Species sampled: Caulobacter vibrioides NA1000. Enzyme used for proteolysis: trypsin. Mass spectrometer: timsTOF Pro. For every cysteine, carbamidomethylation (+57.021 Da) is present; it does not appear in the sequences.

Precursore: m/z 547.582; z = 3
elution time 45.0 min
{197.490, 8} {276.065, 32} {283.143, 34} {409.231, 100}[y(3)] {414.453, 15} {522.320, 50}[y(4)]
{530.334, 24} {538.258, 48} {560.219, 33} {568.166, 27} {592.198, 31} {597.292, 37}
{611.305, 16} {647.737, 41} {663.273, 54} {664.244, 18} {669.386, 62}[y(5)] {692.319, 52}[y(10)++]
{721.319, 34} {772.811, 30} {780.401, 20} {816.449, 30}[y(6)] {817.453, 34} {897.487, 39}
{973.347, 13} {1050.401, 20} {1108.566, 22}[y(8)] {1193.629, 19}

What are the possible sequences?
1. AWCDEYFFLPHR	99%

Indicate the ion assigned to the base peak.
The peak at m/z 409.231 comes from y(3), that is, the last 3 residues (PHR), charge 1+.

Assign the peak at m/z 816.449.
m/z 816.449 corresponds to y(6), i.e. the last 6 residues (FFLPHR), charge 1+.

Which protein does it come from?
Oxygen-dependent coproporphyrinogen-III oxidase (hemF, B8GZX1), residues 180 to 191.

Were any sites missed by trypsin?
No, none.